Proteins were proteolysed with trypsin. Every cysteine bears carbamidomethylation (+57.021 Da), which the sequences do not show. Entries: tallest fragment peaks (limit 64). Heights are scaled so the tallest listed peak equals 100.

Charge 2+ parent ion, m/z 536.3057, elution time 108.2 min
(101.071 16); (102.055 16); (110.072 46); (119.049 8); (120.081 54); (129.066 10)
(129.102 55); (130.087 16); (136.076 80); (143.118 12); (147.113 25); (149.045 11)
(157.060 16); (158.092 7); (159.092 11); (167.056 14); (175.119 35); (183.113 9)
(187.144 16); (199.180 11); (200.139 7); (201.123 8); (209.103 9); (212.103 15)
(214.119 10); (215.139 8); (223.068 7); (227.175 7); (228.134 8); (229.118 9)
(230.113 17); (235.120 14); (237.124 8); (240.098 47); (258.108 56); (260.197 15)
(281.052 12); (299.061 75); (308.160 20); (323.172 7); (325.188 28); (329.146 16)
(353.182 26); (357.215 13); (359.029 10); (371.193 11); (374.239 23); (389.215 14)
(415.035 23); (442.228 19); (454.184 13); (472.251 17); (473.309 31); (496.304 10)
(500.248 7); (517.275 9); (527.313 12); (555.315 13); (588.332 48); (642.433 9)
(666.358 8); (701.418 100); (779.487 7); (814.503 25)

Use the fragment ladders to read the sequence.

The precursor sits at m/z 536.3057 with charge 2+, so the neutral mass is 1070.597 Da.

Beginning at water plus a proton (19.018), read the y ions from the C-terminus:
y1 147.113: +128.095 = K
y2 260.197: +113.084 = L/I
y3 374.239: +114.042 = N
y4 473.309: +99.070 = V
y5 588.332: +115.023 = D
y6 701.418: +113.086 = L/I
y7 814.503: +113.085 = L/I
What is left from the last y ion to MH+: 257.10 = maybe A + W, or C(+57.02) + P, or E + Q; order not shown

In the b series, reading runs from the N-terminus and begins at a proton (1.007):
b1 157.060: +156.053 = Q with the terminal +27.99
b2 258.108: +101.048 = T
b3 371.193: +113.085 = L/I

Answer: the peptide is (+27.99)-QTILDVNLK, with calculated mass 1070.597 Da. Caveat: nothing in these steps tells L from I.

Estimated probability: 90%
Ions assigned:
Q immonium 101.07
a(1) 129.07
y(1)-H2O 129.10
y(1)-NH3 130.09
y(1) 147.11
b(1) 157.06
a(2) 230.11
b(2)-H2O 240.10
b(2) 258.11
y(2) 260.20
DVN internal 329.15
b(3)-H2O 353.18
y(3)-NH3 357.22
b(3) 371.19
y(3) 374.24
LDVN internal 442.23
y(4) 473.31
y(5) 588.33
y(6) 701.42
y(7) 814.50